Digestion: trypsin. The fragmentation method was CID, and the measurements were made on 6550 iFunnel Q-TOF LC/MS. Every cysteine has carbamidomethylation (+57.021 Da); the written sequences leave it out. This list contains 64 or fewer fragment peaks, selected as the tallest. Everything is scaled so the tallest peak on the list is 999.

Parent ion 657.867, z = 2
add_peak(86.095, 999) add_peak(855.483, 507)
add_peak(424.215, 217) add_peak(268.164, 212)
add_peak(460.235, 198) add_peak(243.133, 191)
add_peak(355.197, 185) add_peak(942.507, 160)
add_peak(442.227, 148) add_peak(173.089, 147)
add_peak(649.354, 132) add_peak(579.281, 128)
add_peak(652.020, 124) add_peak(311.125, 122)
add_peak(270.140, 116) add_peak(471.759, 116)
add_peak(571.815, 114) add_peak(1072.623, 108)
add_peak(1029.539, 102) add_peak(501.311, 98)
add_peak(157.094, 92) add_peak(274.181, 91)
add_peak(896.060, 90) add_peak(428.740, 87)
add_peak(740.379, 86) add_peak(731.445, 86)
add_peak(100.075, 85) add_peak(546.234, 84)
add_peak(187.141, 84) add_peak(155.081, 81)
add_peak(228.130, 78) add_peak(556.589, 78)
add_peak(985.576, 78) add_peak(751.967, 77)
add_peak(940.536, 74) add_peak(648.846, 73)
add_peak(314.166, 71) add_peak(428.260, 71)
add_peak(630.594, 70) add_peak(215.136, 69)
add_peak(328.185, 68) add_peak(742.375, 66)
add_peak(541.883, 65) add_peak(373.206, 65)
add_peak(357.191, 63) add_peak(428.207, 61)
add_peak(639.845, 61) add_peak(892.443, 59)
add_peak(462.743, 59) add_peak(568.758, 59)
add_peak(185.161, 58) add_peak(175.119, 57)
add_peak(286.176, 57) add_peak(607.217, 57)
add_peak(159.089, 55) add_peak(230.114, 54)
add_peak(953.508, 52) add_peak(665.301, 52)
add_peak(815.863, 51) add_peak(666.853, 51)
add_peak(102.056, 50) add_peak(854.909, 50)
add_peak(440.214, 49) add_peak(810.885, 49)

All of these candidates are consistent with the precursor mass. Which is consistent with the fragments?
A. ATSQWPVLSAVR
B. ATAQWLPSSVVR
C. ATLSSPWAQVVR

C. Matches among the b and y ions: 3 for A, 3 for B and 11 for C.

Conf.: 99%
Fragment matches:
mz,ion
86.10,imm. L/I
155.08,b2-H2O
159.09,imm. W
173.09,b2
175.12,y1
215.14,int. TL
268.16,b3-H2O
274.18,y2
286.18,b3
355.20,b4-H2O
373.21,b4
442.23,b5-H2O
460.24,b5
471.76,y8++
501.31,y4
571.82,y10++
648.85,precursor-H2O++
649.35,precursor-NH3++
855.48,y7
942.51,y8
1029.54,y9